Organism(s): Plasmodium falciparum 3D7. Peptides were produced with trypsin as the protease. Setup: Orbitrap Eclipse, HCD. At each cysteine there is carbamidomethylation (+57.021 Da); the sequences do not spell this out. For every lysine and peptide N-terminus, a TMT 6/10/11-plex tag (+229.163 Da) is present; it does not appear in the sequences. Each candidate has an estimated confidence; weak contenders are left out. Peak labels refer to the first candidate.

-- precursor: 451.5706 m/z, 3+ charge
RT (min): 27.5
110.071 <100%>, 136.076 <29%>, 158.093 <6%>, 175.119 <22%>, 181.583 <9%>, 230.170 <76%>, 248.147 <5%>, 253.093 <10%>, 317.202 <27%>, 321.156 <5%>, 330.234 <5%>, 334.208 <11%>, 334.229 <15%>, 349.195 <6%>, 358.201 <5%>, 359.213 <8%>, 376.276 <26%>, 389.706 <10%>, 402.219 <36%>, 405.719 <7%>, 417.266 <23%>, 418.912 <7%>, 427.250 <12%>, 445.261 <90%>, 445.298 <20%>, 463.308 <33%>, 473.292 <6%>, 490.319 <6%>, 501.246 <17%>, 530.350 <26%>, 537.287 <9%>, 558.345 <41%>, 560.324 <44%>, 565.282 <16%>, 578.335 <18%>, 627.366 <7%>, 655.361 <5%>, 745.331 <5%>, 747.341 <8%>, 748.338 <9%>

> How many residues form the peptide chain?
7 residues.

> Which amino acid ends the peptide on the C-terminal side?
Lysine, K.

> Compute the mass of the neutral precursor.
The m/z less the proton mass (1.00728), all multiplied by 3, is 1351.690 Da.

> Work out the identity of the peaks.
- 110.071: imm(H)
- 230.170: whole tag
- 253.093: internal HD
- 317.202: b1
- 349.195: y4-H3PO4^2
- 376.276: y1
- 405.719: b5^2
- 417.266: a2
- 418.912: parent-H3PO4^3
- 427.250: b2-H2O
- 445.261: b2
- 445.298: y2-H3PO4
- 530.350: a3
- 558.345: b3
- 560.324: y3-H3PO4

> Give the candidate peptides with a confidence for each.
1) SQLHDS(ph)K	near certain, 99%

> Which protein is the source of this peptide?
SNF2 helicase, putative (PF3D7_0624600, C6KT82), residues 1593 to 1599.